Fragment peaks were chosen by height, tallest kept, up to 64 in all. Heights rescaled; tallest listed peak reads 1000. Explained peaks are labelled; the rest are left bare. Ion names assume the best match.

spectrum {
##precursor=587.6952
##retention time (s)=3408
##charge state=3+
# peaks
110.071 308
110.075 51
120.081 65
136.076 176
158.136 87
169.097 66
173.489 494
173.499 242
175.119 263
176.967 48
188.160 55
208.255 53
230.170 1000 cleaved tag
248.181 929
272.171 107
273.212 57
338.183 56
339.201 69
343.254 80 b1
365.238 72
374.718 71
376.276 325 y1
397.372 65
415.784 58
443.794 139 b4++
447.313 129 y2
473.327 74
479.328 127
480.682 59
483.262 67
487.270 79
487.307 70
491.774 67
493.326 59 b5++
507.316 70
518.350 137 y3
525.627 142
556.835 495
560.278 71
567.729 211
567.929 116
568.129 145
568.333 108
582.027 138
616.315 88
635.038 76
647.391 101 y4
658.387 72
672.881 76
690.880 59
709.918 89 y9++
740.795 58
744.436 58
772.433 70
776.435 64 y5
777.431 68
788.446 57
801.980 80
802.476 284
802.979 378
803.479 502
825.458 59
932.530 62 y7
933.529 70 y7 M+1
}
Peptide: [TMT6plex]-IK[TMT6plex]EGVEEAAK[TMT6plex] (90%)
PTMs: a TMT 6/10/11-plex tag on the N-terminus, a TMT 6/10/11-plex tag on K2 and a TMT 6/10/11-plex tag on K10
Chemical formula: C70[13C]12H140N15[15N]3O23
Calculated monoisotopic mass: 1760.0652 Da
Precursor error: -0.8 ppm
Explained intensity: 23%
Bond coverage: 8 of 9
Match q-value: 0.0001
Precursor neutral mass: 1760.064 Da
Residues the ladder does not order: K2-E3

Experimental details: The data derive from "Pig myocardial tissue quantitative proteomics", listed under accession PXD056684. The sample was sourced from Sus scrofa domesticus. Sample details: strain: Large White; material: myocardial tissue. Cleavage enzyme: trypsin. Precursors were fragmented using HCD; instrument: Orbitrap Fusion.